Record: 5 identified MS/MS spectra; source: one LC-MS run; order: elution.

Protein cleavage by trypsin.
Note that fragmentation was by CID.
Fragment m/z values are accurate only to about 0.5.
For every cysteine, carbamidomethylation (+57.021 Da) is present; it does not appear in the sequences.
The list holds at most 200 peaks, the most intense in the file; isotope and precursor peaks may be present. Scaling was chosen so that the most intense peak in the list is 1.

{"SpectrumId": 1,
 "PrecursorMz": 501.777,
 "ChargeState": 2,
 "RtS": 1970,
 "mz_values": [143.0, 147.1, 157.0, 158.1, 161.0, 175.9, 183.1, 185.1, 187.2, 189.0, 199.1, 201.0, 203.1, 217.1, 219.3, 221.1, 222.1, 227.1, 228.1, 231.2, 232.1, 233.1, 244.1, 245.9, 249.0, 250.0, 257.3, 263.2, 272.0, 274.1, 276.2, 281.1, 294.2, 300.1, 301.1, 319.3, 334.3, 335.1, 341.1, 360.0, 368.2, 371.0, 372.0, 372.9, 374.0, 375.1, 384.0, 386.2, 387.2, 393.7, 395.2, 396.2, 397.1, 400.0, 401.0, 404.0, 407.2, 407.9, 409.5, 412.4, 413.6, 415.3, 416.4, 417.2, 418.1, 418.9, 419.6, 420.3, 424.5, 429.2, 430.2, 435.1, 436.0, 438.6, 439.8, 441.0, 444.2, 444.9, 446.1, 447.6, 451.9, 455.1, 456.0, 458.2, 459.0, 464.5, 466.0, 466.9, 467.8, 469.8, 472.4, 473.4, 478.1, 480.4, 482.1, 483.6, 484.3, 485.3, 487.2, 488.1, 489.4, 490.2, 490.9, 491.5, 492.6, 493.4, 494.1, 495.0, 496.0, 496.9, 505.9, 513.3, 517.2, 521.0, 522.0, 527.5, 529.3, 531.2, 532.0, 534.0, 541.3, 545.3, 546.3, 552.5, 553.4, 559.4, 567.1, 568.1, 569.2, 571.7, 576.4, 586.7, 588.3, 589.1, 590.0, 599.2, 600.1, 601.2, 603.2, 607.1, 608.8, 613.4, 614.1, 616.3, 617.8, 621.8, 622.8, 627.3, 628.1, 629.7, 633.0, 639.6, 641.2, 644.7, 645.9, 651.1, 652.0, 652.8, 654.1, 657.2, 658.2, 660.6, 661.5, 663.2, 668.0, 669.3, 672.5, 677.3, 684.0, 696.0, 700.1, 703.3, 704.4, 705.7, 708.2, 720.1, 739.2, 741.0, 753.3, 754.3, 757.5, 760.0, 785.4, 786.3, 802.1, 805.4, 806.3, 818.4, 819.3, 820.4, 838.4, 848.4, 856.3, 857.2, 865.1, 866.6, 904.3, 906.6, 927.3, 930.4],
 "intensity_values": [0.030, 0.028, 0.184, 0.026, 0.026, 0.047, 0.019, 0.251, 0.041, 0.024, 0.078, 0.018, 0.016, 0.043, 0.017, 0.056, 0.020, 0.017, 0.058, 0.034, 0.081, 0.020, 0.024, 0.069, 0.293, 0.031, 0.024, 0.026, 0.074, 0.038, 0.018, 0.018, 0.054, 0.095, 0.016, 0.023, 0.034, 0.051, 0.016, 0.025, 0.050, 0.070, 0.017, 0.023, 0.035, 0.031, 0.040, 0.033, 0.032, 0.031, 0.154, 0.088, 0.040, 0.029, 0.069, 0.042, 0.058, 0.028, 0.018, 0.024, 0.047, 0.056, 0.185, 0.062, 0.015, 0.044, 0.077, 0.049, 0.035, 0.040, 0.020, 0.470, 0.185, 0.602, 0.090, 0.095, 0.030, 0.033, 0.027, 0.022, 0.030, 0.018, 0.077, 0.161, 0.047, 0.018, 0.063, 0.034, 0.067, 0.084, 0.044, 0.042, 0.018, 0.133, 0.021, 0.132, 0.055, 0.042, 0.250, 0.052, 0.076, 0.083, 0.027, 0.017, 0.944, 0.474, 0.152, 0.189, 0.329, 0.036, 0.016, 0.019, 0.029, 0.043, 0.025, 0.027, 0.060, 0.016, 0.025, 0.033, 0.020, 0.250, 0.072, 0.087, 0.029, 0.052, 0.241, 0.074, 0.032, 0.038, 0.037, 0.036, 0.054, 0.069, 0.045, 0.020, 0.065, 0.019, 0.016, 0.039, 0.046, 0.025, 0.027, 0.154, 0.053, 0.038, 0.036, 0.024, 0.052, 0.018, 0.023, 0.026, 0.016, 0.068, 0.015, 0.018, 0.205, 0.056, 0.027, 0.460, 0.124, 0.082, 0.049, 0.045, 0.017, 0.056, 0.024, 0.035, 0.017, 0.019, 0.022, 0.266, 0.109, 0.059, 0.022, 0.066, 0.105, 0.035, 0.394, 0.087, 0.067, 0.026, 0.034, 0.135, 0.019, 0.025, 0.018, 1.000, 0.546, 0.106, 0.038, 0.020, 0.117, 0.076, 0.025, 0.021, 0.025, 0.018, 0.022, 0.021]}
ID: AIDSAEGLVK (prob. 99%)
Chemical formula: C43H75N11O16
Calculated monoisotopic mass: 1001.5393 Da
Matched intensity: 28%
Backbone bonds with an ion: 6 of 9
Order not fixed by the main ion series: A1-I2, G7-V9
Interpreted peaks:
y1 147.1
y4 416.4
y5 545.3
y6 616.3
y7 703.3
y8 818.4
b2 185.1
b3 300.1
b5 458.2
b9 856.3
b9-18 838.4
p-18^2 492.6
y4 M+1 417.2
b5 M+1 459.0
y5 M+1 546.3
y7 M+1 704.4
y8 M+1 819.3
b9 M+1 857.2

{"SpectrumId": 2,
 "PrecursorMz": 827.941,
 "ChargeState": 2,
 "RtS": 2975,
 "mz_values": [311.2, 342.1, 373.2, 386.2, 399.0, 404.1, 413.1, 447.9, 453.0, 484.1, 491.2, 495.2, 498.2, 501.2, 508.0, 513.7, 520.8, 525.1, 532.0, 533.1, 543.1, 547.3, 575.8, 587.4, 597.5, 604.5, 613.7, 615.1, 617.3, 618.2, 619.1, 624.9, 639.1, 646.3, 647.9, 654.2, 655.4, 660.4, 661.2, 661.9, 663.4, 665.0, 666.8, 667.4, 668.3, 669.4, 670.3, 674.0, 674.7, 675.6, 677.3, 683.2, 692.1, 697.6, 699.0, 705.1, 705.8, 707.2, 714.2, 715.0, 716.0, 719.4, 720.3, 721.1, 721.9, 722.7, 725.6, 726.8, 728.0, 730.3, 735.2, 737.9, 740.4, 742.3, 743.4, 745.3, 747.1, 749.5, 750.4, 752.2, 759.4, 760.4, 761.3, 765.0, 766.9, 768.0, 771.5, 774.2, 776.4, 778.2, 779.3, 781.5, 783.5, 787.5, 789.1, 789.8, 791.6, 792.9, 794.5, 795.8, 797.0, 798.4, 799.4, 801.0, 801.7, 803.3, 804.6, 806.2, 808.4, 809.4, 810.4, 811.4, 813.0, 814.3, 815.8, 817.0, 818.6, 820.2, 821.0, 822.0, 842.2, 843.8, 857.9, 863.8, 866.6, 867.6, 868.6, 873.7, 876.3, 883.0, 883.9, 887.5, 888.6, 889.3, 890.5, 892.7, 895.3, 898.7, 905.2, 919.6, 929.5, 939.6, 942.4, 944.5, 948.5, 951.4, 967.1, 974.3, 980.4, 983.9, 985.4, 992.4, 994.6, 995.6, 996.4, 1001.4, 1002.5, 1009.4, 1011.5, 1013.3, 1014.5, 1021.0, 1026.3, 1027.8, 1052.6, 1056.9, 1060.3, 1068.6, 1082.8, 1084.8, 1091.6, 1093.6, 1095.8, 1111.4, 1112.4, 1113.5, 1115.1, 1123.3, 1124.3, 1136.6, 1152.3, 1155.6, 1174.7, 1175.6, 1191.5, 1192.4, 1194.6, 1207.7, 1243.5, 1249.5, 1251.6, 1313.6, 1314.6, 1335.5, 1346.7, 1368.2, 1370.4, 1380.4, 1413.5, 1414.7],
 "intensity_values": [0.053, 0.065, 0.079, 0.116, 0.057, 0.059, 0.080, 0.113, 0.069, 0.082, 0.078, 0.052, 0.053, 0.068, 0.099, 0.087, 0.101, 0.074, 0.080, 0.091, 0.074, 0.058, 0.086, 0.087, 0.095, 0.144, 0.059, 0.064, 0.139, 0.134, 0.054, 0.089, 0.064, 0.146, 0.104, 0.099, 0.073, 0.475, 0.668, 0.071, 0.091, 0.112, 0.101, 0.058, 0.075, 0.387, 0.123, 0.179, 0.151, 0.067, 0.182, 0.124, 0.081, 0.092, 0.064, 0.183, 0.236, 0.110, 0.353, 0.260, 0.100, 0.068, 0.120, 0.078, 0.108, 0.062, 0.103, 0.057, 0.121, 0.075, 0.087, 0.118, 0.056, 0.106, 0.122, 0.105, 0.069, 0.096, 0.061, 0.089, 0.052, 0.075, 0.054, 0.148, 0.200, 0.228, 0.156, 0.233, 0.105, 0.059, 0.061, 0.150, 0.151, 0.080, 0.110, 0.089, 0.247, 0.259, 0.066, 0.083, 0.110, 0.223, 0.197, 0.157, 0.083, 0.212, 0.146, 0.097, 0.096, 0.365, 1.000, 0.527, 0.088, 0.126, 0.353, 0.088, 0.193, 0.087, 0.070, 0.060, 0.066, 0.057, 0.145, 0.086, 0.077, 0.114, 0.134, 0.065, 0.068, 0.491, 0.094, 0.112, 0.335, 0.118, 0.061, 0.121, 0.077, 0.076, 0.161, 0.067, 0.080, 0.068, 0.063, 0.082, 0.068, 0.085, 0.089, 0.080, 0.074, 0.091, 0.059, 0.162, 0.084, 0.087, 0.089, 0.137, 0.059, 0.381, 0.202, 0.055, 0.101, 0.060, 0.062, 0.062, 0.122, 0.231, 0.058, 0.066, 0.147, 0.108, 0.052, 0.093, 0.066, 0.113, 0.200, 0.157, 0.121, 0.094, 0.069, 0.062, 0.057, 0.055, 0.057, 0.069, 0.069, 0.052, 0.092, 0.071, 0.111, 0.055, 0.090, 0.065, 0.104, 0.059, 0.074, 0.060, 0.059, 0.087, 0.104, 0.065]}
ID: NQVAQLLQVEQEQK (prob. 90%)
Chemical formula: C70H119N21O25
Calculated monoisotopic mass: 1653.8686 Da
Matched intensity: 8%
Backbone bonds with an ion: 7 of 13
Order not fixed by the main ion series: N1-V3, Q5-L6, E10-Q11, E12-K14
Interpreted peaks:
y3 404.1
y5 661.2
y6 760.4
y7 888.6
y8 1001.4
y11 1313.6
b3 342.1
b4 413.1
b6 654.2
b9 994.6
b11 1251.6
b7-18 749.5
y8 M+1 1002.5

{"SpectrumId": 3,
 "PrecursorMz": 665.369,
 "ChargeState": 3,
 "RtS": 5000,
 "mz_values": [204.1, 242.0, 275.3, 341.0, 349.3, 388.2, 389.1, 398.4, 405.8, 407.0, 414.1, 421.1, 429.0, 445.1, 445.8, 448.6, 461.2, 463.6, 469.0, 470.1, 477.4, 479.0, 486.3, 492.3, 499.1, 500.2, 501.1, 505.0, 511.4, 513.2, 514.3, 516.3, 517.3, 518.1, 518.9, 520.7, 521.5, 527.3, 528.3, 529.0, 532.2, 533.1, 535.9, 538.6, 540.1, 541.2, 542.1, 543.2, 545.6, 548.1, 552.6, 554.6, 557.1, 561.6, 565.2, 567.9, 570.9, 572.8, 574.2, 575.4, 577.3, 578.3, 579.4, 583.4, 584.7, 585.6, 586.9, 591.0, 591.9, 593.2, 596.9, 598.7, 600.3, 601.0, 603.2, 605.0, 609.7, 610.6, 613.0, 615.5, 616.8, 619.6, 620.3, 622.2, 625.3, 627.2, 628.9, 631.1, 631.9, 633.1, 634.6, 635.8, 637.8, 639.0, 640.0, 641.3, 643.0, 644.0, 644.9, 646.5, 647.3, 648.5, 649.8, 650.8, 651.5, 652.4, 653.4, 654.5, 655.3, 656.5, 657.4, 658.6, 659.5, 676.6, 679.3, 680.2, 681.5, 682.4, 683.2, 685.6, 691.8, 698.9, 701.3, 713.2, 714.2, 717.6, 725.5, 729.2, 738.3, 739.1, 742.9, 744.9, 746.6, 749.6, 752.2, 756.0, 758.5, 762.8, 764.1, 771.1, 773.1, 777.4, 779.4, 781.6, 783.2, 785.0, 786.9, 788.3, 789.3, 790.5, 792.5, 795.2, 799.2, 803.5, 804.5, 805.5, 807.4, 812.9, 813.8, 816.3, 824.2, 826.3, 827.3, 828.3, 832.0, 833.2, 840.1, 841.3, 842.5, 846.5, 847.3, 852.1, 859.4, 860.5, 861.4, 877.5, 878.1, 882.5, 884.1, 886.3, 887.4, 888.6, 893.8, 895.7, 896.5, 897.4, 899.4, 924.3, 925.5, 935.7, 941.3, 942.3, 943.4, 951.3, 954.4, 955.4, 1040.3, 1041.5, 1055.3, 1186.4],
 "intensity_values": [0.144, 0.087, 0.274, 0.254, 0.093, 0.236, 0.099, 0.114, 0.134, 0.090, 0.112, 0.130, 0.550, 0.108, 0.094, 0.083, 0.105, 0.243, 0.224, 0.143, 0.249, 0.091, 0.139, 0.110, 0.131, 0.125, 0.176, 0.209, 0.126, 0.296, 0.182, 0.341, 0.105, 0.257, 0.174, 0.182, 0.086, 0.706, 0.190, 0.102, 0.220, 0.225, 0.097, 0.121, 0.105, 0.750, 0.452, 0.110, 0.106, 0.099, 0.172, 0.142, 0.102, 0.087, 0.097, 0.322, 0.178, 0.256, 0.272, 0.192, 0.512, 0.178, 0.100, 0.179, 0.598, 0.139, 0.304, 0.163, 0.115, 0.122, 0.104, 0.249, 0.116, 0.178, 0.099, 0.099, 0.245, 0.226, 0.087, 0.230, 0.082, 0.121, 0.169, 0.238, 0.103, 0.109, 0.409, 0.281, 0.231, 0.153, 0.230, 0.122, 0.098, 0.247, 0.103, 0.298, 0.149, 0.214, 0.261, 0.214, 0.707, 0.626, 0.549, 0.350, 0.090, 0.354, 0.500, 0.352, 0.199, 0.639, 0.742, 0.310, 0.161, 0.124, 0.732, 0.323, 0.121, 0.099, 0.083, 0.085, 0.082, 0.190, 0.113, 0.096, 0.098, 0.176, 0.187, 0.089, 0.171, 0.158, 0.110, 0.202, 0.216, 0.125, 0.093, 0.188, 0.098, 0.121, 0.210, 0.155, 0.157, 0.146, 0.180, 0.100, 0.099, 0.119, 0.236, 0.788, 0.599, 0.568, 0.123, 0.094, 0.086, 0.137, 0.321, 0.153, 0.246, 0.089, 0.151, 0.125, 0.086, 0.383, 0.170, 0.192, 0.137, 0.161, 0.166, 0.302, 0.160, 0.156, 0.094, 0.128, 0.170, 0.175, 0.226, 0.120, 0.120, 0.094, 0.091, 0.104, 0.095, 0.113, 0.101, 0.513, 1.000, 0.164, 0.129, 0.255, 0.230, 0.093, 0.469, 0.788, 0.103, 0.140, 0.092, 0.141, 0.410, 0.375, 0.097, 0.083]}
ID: LKDGLSQVLVDFYQLAGK (prob. 99%)
Chemical formula: C92H148N22O27
Calculated monoisotopic mass: 1993.0884 Da
Matched intensity: 14%
Backbone bonds with an ion: 9 of 17
Order not fixed by the main ion series: L1-G4, L5-V8, V10-D11, G17-K18
Interpreted peaks:
y2 204.1
y4 388.2
y5 516.3
y6 679.3
y7 826.3
y9 1040.3
y10^2 577.3
b4 414.1
b8 841.3
b9 954.4
b11^2 584.7
b15^2 860.5
b5 or b10^2 527.3
y8 or y17^2 941.3
y5 M+1 517.3
y6 M+1 680.2
y7 M+1 827.3
b8 M+1 842.5

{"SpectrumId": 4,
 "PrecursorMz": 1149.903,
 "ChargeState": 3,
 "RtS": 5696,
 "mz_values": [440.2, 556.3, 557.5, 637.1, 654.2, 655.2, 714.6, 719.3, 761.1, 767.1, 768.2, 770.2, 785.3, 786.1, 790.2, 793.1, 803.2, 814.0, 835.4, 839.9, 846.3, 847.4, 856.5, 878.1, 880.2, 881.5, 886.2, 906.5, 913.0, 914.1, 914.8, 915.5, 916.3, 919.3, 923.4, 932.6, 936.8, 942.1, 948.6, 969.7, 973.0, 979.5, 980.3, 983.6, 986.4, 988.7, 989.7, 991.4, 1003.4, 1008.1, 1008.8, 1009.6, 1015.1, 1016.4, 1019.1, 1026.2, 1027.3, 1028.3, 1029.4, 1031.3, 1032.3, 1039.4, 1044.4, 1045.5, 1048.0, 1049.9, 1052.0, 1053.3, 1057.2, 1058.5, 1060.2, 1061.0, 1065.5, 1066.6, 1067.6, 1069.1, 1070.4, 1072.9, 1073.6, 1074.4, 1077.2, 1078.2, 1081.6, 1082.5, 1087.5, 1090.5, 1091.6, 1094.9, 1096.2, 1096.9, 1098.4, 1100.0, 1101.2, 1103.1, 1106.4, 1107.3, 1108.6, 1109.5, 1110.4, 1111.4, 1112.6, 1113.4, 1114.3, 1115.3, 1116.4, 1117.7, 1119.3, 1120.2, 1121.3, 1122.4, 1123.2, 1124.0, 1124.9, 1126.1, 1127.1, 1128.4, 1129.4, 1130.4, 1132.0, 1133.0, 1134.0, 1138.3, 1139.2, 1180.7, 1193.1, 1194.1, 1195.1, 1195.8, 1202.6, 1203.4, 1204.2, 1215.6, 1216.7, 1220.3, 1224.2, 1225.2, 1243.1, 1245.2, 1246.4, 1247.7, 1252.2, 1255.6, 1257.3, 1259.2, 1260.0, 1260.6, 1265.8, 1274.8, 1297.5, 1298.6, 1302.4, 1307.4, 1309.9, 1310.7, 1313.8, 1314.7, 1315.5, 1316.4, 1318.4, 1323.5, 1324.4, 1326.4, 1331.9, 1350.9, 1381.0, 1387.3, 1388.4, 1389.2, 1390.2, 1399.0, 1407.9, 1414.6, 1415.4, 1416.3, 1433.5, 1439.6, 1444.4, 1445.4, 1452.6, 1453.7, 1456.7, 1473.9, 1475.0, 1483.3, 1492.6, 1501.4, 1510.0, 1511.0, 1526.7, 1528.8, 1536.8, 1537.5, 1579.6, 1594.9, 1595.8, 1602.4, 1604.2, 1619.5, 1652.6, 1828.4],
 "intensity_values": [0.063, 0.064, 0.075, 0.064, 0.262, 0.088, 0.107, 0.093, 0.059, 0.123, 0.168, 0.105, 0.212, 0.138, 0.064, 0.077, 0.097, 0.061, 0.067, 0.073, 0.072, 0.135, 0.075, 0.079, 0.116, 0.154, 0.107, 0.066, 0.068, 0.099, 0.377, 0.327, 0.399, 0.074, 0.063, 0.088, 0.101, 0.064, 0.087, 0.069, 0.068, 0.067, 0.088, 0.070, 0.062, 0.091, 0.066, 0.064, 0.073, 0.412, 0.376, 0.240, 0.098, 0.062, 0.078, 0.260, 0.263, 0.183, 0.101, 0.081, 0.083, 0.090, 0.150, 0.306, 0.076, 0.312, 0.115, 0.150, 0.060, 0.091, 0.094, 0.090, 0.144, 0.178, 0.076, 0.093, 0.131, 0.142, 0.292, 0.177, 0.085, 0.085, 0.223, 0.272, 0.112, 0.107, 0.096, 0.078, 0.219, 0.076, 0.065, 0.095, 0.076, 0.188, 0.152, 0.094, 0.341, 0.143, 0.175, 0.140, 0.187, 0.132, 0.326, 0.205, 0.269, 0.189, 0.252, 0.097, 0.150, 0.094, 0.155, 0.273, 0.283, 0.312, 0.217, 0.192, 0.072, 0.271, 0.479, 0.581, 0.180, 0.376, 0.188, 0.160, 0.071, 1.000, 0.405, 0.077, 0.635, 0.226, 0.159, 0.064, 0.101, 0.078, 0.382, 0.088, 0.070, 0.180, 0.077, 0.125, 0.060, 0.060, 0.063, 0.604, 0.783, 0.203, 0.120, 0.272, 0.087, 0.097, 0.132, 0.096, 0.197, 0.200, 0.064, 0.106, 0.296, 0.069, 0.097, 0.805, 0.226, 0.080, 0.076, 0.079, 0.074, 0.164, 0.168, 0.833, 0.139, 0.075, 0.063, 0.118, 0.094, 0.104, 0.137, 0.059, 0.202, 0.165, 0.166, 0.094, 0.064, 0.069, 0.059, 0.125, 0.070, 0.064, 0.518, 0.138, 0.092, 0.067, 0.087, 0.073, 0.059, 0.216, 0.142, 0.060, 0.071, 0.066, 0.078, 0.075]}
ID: ETAQNQMQIQNFGEPFFLVIHEGETLADIK (prob. 90%)
Chemical formula: C154H235N39O49S
Calculated monoisotopic mass: 3446.6817 Da
Matched intensity: 19%
Backbone bonds with an ion: 14 of 29
Order not fixed by the main ion series: E1-A3, N5-Q6, P15-F16, F17-I20, H21-D28, I29-K30
Interpreted peaks:
y10 1112.6
y16^2 914.8
y17^2 979.5
y18^2 1008.1
y19^2 1081.6
y20^2 1138.3
y21^2 1202.6
y22^2 1259.2
y23^2 1323.5
y24^2 1389.2
y26^2 1510.0
y27^3 1049.9
b9 1044.4
b16^2 932.6
b28^2 1594.9
b6-18 654.2
b6-18 M+1 655.2

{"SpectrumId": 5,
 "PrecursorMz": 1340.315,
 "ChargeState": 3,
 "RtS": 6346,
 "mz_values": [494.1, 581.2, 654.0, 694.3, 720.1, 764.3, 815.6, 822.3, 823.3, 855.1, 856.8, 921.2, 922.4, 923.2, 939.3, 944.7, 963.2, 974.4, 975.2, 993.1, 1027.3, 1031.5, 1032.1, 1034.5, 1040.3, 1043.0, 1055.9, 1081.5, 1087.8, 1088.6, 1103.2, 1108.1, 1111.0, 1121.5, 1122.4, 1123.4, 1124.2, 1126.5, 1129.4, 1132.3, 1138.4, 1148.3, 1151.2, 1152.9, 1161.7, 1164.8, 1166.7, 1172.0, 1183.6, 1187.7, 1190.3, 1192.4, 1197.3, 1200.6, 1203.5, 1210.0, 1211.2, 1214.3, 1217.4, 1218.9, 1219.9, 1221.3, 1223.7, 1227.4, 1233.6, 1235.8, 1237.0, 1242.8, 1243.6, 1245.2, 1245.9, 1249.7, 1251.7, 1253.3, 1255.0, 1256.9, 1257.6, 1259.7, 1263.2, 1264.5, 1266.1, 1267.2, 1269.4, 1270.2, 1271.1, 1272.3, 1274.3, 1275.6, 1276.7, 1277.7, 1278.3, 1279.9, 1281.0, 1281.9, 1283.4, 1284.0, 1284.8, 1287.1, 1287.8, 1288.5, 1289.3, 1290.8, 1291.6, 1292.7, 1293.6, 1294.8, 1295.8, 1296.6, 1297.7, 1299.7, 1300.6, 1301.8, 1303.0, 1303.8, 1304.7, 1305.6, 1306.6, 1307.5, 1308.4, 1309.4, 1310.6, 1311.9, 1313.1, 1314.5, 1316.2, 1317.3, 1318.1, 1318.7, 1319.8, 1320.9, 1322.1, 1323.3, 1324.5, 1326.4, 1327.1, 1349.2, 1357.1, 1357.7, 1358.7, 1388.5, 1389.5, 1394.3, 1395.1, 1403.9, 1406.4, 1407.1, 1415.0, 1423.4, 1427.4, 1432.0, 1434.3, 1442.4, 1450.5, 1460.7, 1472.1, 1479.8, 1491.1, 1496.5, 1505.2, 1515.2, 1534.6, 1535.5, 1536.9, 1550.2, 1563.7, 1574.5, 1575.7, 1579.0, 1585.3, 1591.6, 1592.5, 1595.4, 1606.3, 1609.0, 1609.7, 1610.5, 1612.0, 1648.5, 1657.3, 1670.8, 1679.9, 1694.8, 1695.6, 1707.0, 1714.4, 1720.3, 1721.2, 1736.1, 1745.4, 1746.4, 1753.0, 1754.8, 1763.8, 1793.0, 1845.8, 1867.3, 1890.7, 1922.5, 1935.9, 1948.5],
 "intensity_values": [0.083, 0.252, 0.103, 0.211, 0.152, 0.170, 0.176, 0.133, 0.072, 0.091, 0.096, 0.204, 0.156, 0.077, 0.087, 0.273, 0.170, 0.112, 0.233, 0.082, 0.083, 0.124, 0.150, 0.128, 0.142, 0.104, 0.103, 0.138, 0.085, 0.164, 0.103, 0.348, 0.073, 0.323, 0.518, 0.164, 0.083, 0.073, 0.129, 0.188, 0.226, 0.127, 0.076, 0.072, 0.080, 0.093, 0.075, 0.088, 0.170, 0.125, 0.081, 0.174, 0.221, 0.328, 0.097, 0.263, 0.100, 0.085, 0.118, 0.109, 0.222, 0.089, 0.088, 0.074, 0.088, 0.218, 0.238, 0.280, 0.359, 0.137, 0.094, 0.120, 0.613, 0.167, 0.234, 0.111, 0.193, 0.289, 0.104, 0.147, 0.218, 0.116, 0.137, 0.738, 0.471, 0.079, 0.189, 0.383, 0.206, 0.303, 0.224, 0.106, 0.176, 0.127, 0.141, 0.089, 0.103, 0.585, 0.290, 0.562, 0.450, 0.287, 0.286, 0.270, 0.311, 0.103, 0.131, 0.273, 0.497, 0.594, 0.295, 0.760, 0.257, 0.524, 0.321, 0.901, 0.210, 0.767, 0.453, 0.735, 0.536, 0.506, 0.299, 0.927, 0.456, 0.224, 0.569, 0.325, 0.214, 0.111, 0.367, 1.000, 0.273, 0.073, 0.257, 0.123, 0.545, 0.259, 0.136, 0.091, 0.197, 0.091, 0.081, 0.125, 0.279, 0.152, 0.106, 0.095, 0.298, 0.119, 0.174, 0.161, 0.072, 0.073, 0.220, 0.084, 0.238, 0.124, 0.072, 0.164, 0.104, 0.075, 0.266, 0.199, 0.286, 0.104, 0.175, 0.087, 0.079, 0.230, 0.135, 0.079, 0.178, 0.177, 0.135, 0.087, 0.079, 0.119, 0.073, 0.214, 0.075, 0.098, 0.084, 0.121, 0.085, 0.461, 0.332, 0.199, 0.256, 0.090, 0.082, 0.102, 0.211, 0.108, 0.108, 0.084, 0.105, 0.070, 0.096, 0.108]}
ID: QASLMSDADSDSVPMPIVLIDQDSDPVASIVQLSFGDR (prob. 90%)
Chemical formula: C171H276N44O63S2
Calculated monoisotopic mass: 4017.9187 Da
Matched intensity: 11%
Backbone bonds with an ion: 11 of 37
Order not fixed by the main ion series: Q1-S12, P14-M15, P16-L19, I20-D25, V27-S29, I30-V31, F35-R38
Interpreted peaks:
y4 494.1
y5 581.2
y6 694.3
y7 822.3
y9 1034.5
y12 1291.6
y19^2 1031.5
y23^2 1242.8
y25^2 1357.1
y26^2 1406.4
b13 1307.5
b25^2 1316.2
b33^2 1720.3
y10 or b11 1121.5
y7 M+1 823.3
y12 M+1 1292.7